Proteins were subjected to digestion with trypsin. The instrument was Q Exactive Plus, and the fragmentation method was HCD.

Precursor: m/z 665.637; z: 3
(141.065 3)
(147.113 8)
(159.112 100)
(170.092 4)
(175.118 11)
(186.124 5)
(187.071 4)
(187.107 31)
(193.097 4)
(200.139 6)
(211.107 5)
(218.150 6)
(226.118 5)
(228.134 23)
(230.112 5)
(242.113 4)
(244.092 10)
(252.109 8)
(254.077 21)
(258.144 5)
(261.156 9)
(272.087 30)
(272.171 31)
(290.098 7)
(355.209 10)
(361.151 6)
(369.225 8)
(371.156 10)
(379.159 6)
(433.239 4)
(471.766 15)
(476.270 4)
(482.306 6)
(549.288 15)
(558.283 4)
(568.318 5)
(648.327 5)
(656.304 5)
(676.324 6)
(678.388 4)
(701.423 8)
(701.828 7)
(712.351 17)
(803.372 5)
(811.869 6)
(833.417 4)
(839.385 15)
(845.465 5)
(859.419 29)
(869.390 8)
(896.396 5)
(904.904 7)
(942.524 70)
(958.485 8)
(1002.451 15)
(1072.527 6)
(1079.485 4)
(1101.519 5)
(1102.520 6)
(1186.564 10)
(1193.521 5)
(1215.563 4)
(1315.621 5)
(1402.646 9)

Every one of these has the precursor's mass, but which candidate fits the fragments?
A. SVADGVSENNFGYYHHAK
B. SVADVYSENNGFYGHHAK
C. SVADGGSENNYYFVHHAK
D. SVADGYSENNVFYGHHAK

D. Count the b and y ions that match: 8 for A, 12 for B, 8 for C and 17 for D.

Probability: 99%
Ions assigned: 147.113 y1, 159.112 a2, 187.071 internal-AD, 187.107 b2, 200.139 y2-H2O, 218.150 y2, 244.092 internal-EN, 258.144 b3, 355.209 y3, 549.288 y5, 701.828 y12^2+, 712.351 y6, 811.869 y14^2+, 859.419 y7, 869.390 y15^2+, 896.396 y16-NH3^2+, 904.904 y16^2+, 958.485 y8, 1072.527 y9, 1186.564 y10, 1315.621 y11, 1402.646 y12